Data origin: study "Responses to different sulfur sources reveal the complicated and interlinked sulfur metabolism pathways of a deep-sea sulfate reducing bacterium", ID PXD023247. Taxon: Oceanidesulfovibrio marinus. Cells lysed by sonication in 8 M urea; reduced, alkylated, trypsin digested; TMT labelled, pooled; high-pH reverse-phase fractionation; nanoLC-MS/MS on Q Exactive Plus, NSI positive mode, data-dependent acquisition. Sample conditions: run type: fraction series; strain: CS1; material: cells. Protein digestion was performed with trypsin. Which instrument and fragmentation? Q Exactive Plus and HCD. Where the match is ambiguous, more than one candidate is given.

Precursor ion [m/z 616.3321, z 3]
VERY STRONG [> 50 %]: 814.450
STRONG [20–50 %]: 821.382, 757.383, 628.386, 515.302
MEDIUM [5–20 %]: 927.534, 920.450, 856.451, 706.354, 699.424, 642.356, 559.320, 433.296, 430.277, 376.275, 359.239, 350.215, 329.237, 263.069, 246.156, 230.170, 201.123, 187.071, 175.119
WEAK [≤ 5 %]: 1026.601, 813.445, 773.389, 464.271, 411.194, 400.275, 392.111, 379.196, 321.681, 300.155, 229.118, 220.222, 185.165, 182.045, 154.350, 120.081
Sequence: (tmt)-VADLADIVDM(ox)EAIAR
Posterior probability: 99%
Competing matches: n/a
Mods: a TMT 6/10/11-plex tag on the N-terminus and oxidation on M10 | Chemical formula: C76[13C]4H136N19[15N]O27S | Calculated monoisotopic mass: 1845.9709 Da | Precursor mass error: +1.9 ppm | Share of listed intensity explained: 90% | Bonds covered: 14 of 14 | Peptide ends: one end was not made by the enzyme
Fragment assignments:
y1 175.119
int. AD 187.071
int. DL-CO 201.123
int. DL 229.118
intact tag 230.170
y2 246.156
int. DM(ox) 263.069
int. ADL 300.155
b1 329.237
y3 359.239
y7-CH4SO(2+) 379.196
int. DM(ox)E 392.111
b2 400.275
y7(2+) 411.194
y4 430.277
b3 515.302
y5 559.320
b4 628.386
y6-CH4SO 642.356
b5 699.424
y6 706.354
y7-CH4SO 757.383
b6 814.450
y7 821.382
y8-CH4SO 856.451
y8 920.450
b7 927.534
b8 1026.601